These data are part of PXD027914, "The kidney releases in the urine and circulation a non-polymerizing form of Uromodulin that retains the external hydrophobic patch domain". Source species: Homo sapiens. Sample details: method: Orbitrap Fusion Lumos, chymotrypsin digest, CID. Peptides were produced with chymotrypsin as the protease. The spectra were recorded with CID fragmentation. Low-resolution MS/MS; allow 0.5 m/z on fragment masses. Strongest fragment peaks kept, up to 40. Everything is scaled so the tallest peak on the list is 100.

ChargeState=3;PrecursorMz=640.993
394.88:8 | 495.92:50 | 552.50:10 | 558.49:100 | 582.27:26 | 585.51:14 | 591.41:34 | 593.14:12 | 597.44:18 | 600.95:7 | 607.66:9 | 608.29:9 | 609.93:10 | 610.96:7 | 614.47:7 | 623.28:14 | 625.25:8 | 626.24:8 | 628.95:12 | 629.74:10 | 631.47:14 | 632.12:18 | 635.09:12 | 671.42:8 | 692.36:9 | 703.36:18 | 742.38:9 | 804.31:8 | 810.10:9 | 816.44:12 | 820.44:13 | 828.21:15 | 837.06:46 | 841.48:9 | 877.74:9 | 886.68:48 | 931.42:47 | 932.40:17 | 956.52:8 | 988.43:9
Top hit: GC[Carbamidomethyl]RESLIDGIKRATDVM
Conf.: very high
Other possibilities: none in contention
Chemical formula: C78H137N25O27S2
Monoisotopic mass: 1919.9557 Da
Share of listed intensity explained: 58%
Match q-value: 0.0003
Protein match: Adenosylhomocysteinase (AHCY, P23526)
Species: Homo sapiens
Termini: one end was not made by the enzyme
Order taken from the database: G1-L6, R12-D15
Peak identities:
- y6, 692.36
- y7 +K, 820.44
- y9(2+) +GI, 495.92
- y11(2+) +ID, 609.93
- b6, 703.36
- b7 +I, 816.44
- b8 +D, 931.42
- b9 +G, 988.43
- b15(2+), 837.06
- b15(3+), 558.49
- b16(2+) +V, 886.68
- b16(3+), 591.41
- y11-H2O(2+), 600.95
- precursor-H2O(3+), 635.09